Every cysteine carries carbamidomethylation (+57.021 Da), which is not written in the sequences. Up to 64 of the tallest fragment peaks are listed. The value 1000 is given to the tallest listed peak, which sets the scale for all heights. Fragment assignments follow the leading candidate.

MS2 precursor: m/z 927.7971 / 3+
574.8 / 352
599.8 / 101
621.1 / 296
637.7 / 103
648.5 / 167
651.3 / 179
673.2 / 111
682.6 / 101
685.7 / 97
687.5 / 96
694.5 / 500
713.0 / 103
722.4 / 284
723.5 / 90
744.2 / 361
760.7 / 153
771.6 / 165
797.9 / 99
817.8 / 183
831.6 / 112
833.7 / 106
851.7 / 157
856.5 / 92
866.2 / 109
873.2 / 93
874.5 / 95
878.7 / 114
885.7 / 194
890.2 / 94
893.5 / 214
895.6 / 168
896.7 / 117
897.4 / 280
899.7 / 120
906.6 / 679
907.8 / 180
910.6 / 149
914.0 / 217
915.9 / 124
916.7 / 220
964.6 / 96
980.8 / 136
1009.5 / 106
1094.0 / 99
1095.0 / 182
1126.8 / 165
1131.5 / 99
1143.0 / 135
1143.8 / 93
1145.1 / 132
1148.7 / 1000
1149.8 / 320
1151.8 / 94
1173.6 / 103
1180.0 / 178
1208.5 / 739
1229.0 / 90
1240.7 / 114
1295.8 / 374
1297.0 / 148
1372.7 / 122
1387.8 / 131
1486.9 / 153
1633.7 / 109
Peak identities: nothing assigned
Assignment: unassigned
Observed mass: 2780.369 Da

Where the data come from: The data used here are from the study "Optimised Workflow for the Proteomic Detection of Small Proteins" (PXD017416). Source organism: Bacillus subtilis subsp. subtilis str. 168. The sample: strain: 168 trp+; material: cells; extract: Lys-C digest; method: LTQ Orbitrap Elite, CID. Fragmentation was carried out by CID. Fragment m/z values are accurate only to about 0.5.